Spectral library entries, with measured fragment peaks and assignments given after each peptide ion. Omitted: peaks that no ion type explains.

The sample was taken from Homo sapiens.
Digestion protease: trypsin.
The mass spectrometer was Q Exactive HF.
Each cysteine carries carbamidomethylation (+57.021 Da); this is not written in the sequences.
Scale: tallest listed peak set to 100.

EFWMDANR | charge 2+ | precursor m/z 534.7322
[120.081,97] immonium F
[159.092,100] immonium W
[175.119,15] y1
[186.089,13] int AN
[249.124,71] a2
[360.198,27] y3
[475.226,40] y4
[606.263,61] y5
[792.354,31] y6
Chance of being right: 99%

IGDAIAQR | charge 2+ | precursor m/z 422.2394
[112.087,4] immonium R-NH3
[143.118,18] a2
[171.113,19] b2
[175.119,27] y1
[244.092,4] int GDA
[286.141,14] b3
[303.178,4] y2
[313.187,3] int IAQ
[374.214,25] y3
[487.298,19] y4
[558.336,35] y5
[673.363,32] y6
[730.386,100] y7
Chance of being right: 99%

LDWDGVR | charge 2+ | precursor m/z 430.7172
[159.092,38] immonium W
[175.119,65] y1
[201.124,67] a2
[229.119,37] b2
[331.209,91] y3
[632.313,100] y5
[747.346,98] y6
Chance of being right: 95%

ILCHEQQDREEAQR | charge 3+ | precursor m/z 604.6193
[110.071,11] immonium H
[112.087,2] immonium R-NH3
[133.043,19] immonium C(cam)
[175.118,14] y1
[199.180,40] a2
[227.175,9] b2
[267.109,3] int HE
[270.102,2] int CH-CO
[274.122,2] int LC
[298.096,10] int CH
[374.216,7] y3
[387.205,4] b3
[411.184,2] int LCH
[427.141,3] int CHE
[475.886,31] y11^3
[503.259,4] y4
[516.245,3] y8^2
[523.227,9] int HEQQ
[529.231,44] y12^3
[566.924,27] y13^3
[598.951,2] prec-NH3^3
[632.300,4] y5
[653.313,2] b5
[704.326,2] y11-H2O^2
[704.814,7] y11-NH3^2
[788.403,5] y6
[1159.545,21] y9
[1271.545,2] y10-NH3
[1288.586,40] y10
[1425.645,71] y11
[1438.654,1] b11
[1585.677,100] y12
[1681.728,3] y13-NH3
[1698.759,33] y13
Chance of being right: 99%